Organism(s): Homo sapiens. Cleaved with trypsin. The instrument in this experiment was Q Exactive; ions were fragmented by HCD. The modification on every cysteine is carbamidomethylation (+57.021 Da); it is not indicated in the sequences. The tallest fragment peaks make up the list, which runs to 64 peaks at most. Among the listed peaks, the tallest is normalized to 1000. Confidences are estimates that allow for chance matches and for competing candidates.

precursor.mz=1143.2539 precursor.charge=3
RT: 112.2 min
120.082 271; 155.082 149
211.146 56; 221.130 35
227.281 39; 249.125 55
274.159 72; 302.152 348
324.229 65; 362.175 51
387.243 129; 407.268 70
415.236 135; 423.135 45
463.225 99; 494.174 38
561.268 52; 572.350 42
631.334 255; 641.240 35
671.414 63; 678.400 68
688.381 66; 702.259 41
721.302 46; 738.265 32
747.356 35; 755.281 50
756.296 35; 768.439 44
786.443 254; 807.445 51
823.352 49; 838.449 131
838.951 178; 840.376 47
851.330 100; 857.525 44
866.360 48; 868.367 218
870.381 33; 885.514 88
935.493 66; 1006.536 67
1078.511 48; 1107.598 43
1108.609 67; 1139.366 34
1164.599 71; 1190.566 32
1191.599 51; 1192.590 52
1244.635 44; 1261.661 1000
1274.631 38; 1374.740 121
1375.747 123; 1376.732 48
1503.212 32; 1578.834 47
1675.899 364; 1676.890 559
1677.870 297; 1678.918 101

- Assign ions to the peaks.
  y6: 678.400
y7: 807.445
y8: 935.493
y9: 1006.536
y10: 1107.598
y11: 1164.599
y12: 1261.661
y12^2: 631.334
y13: 1374.740
y15: 1578.834
y16: 1675.899
y16^2: 838.449
b3: 423.135
b4: 494.174
b5: 641.240
b6: 755.281
b7: 868.367
b9: 1078.511
b10: 1191.599
y12-NH3: 1244.635
b6-NH3: 738.265
b7-NH3: 851.330
b11-H2O: 1274.631
a7: 840.376
PG internal: 155.082
IP internal: 211.146
TF-CO internal: 221.130
TF internal: 249.125
PGF internal: 302.152
IPL internal: 324.229
FVD internal: 362.175
PGFL internal: 415.236
TFVD internal: 463.225
PLITF internal: 572.350
PLITFV internal: 671.414
Imm-F: 120.082
y16^2 M+1: 838.951
y13 M+1: 1375.747
y16 M+1: 1676.890

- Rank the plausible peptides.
  FCDAFNIPLITFVDVPGFLPGTAQEYGGIIR (99%)

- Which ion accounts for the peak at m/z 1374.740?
  At m/z 1374.740: y13, corresponding to the last 13 residues (LPGTAQEYGGIIR), charge 1+.

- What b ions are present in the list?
  b3, b4, b5, b6, b7, b9 and b10.

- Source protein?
  Propionyl-CoA carboxylase beta chain, mitochondrial (PCCB, P05166), residues 380 to 410.

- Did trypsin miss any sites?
  No, none.